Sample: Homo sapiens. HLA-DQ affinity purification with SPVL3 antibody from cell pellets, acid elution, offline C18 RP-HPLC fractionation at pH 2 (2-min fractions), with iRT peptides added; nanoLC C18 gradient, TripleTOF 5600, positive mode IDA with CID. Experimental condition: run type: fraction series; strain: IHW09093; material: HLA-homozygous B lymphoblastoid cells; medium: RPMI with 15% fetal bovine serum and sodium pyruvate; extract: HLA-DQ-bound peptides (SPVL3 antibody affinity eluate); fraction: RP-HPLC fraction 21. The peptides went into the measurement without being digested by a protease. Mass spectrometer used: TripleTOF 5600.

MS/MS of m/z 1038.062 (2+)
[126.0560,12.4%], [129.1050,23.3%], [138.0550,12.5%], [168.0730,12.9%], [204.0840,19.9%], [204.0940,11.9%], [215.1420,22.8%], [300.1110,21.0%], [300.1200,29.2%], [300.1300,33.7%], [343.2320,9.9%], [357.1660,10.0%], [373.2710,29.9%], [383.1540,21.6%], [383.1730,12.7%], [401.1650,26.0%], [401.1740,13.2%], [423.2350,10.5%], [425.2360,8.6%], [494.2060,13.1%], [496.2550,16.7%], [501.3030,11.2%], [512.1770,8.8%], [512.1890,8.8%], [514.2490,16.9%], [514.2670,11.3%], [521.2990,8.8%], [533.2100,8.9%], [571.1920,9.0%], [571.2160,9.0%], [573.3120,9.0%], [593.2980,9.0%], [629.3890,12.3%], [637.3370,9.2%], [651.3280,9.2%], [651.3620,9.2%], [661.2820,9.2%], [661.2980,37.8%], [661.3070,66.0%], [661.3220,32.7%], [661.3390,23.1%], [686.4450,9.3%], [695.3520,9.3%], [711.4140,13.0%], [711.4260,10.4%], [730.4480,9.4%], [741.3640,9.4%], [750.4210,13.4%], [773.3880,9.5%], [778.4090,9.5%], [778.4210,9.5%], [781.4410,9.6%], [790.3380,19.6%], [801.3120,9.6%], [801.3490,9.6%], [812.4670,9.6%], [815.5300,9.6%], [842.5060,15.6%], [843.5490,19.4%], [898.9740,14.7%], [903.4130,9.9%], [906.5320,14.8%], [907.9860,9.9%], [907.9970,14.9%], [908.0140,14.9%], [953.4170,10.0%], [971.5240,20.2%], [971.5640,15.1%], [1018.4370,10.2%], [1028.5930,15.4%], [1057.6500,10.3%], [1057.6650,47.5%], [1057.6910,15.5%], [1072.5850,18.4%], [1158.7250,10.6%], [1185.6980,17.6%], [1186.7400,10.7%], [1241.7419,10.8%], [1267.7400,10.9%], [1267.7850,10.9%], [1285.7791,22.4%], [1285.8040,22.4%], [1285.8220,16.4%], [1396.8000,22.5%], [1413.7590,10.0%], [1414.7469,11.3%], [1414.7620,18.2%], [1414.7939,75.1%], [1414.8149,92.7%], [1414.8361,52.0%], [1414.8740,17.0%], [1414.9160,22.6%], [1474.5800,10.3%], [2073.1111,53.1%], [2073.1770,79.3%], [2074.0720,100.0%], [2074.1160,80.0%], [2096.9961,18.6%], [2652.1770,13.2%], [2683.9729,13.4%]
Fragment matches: [(661.3070, "y6"), (790.3380, "y7 +E"), (1018.4370, "y9 +EV"), (343.2320, "b3 +KTL"), (501.3030, "b5 +TG"), (629.3890, "b6 +K"), (730.4480, "b7 +T"), (843.5490, "b8 +I"), (1057.6650, "b10 +TL"), (1186.7400, "b11 +E"), (1285.7791, "b12 +V"), (1414.8149, "b13 +E"), (907.9860, "b17(2+)"), (1267.7400, "b12-18"), (1396.8000, "b13-18"), (898.9740, "b17-18(2+)"), (815.5300, "a8")]
First choice: KTLTGKTITLEVEPSDTIE (confident)
Mods: none; Formula: C90H155N21O34; Monoisotopic mass: 2074.1045 Da; Matched intensity: 20%; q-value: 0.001; Neutral mass: 2074.109 Da; Stretches of unproven order: K1-L3, T4-G5, T9-L10, P14-T17, I18-E19